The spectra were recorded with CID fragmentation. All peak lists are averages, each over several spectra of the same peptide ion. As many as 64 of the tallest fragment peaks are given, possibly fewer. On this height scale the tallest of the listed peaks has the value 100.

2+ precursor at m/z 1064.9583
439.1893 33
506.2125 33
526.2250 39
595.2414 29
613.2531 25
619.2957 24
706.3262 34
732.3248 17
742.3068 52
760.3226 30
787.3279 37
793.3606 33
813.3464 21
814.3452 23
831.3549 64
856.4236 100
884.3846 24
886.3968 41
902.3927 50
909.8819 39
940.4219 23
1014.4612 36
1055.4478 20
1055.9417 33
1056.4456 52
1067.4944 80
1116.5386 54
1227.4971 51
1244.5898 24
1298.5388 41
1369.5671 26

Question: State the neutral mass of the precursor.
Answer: Computed: 2127.902 Da. Method: (m/z − 1.00728) × 2.

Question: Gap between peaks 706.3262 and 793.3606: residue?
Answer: That is a gap of 87.0344, so it matches serine (S) (residue mass 87.0320).

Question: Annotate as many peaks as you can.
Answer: y4 (506.21), y5 +L (619.30), y6 +S (706.33), y7 +S (793.36), y8 +F (940.42), y9 +D (1055.45), y11 +GD (1227.50), y12 +A (1298.54), y13 +A (1369.57), y17++ (909.88), b3 +FYQ (439.19), b4 +S (526.23), b5 +S (613.25), b6 +F (760.32), b7 +A (831.35), b8 +A (902.39), b5-H2O (595.24), b6-H2O (742.31), b7-H2O (813.35), b8-H2O (884.38), a6 (732.32), parent-H2O++ (1055.94), parent-H2O++ isotope (1056.45)

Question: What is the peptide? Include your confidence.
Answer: FYQSSFAAGDDFSSLTDDR (0.99)

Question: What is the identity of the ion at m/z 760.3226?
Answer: At m/z 760.3226 the ion is b6, which denotes the first 6 residues (FYQSSF), charge 1+.

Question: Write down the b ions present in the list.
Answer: b3, b4, b5, b6, b7 and b8.

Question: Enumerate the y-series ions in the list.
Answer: y4, y5, y6, y7, y8, y9, y11, y12, y13 and y17.